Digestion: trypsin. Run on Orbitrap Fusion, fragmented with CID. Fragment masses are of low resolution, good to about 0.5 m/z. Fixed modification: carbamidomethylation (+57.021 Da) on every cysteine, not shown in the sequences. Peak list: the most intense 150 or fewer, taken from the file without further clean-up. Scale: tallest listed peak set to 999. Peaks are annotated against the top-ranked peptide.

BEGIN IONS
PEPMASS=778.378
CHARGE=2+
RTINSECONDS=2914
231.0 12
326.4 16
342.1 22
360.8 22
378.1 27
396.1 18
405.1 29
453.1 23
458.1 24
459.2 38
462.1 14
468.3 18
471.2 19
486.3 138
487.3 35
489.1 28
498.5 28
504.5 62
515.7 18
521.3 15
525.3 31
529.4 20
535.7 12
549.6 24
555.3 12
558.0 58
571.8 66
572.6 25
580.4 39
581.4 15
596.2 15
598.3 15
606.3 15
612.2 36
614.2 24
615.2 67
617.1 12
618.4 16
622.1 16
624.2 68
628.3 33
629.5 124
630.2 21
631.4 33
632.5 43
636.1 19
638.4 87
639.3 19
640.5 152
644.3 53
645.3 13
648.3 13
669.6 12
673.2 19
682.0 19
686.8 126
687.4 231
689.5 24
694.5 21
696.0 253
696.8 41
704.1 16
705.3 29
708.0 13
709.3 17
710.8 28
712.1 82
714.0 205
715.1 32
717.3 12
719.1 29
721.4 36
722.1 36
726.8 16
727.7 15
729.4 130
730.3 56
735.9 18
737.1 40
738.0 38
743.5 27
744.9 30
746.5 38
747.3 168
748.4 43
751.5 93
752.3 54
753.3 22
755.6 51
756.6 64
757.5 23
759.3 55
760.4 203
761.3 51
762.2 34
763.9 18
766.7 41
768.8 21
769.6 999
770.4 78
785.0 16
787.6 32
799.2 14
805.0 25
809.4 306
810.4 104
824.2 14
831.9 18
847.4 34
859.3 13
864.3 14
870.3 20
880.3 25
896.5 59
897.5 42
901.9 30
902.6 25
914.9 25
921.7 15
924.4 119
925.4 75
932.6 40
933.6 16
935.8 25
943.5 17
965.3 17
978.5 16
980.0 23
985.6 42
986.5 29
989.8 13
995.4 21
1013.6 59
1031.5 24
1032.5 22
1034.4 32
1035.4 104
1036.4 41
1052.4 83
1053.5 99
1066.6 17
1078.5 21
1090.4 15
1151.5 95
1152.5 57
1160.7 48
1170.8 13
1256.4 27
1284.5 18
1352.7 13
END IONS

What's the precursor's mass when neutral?
M = (m/z − 1.00728) × 2 = 1554.741 Da.

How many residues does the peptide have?
Number of residues: 13.

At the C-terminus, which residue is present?
Phenylalanine, symbol F.

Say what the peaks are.
769.6 = precursor-H2O++ | 809.4 = y7+ | 696.0 = b12++ | 714.0 = y12++ | 747.3 = b6+ | 640.5 = y11++ | 486.3 = b4-H2O+ | 729.4 = b6-H2O+ | 629.5 = b11-H2O++ | 924.4 = y8+ | 1035.4 = y9-NH3+ | 810.4 = y7+ 13C | 1151.5 = y10+ | 638.4 = b11++ | 1052.4 = y9+ | 925.4 = y8+ 13C | 624.2 = y5+ | 615.2 = b5-NH3+ | 1013.6 = b9-H2O+ | 1152.5 = y10+ 13C | 748.4 = b6+ 13C | 1036.4 = y9-NH3+ 13C | 1034.4 = y9-H2O+ | 525.3 = y4+ | 378.1 = y3-H2O+ | 1031.5 = b9+

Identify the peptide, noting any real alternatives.
EFKVQDGKVEDDF - 0.99

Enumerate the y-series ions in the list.
y4, y5, y7, y8, y9, y10, y11 and y12.

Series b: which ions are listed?
b6, b9, b11 and b12.

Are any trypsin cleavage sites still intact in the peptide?
Total missed: 2 (after K3 and K8).

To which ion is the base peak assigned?
Peak at m/z 769.6, assigned precursor-H2O++: the whole peptide after loss of water.